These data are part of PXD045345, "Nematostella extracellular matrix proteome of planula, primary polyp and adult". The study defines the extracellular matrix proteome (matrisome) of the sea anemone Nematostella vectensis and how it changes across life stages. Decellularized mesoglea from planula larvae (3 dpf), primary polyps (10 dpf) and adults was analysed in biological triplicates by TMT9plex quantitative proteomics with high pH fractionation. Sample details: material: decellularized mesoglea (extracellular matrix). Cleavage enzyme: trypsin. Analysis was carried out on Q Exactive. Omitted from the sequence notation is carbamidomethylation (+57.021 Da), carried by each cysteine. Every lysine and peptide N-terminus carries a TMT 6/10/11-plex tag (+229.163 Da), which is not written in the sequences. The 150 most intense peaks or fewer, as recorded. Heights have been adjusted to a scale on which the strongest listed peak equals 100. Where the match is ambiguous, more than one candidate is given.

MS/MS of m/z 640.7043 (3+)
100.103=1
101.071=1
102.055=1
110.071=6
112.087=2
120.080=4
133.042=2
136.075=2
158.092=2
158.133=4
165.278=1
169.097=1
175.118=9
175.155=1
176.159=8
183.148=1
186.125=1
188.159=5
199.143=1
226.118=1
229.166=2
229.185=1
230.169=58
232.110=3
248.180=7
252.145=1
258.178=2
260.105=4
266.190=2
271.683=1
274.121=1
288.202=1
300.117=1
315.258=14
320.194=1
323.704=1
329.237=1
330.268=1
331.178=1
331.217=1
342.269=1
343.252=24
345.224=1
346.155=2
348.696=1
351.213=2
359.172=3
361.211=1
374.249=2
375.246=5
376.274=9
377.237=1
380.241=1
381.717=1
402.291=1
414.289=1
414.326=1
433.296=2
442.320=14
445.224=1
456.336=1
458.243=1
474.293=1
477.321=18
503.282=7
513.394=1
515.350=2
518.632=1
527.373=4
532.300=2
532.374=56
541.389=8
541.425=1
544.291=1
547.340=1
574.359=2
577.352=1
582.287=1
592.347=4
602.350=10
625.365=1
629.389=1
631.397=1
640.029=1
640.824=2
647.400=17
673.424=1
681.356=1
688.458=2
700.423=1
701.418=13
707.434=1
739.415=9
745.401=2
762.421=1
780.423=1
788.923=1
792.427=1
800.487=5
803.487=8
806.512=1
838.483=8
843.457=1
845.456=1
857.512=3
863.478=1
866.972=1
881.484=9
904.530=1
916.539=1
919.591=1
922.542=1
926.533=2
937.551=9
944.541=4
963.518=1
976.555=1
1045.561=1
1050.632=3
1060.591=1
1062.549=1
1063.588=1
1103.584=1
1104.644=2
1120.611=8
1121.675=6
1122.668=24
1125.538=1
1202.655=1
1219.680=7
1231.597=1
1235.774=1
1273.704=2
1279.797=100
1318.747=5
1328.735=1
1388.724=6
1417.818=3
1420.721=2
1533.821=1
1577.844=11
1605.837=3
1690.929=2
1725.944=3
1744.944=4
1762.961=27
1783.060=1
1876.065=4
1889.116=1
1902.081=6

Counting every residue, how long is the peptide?
Residue count: 13.

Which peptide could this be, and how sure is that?
ICVVVGSITDDKR
Confidence: very strong

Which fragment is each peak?
immonium R-NH3 112.087, immonium C(cam) 133.042, y_1-NH3 158.092, y_1 175.118, intact tag 230.169, y_2-NH3++ 258.178, a_1 315.258, b_1 343.252, int(CVV) 359.172, y_4++ 381.717, int(CVVV) 458.243, b_2 503.282, y_2-NH3 515.350, y_7++ 532.300, y_2 532.374, a_3 574.359, b_3 602.350, y_3-H2O 629.389, y_3 647.400, a_4 673.424, b_4 701.418, y_4-NH3 745.401, y_4 762.421, y_12-H2O++ 780.423, b_5 800.487, y_5-H2O 845.456, b_6 857.512, y_5 863.478, a_7 916.539, b_7-H2O 926.533, b_7 944.541, y_6 976.555, y_7 1063.588, y_8-NH3 1103.584, y_8 1120.611, y_9-NH3 1202.655, y_9 1219.680, b_10 1273.704, y_10 1318.747, b_11 1388.724, y_11 1417.818, y_12 1577.844

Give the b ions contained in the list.
b1, b2, b3, b4, b5, b6, b7, b10 and b11.

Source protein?
Large ribosomal subunit protein uL15/eL18 domain-containing protein (NEMVEDRAFT_v1g236404, A7RJH9), residues 79 to 91.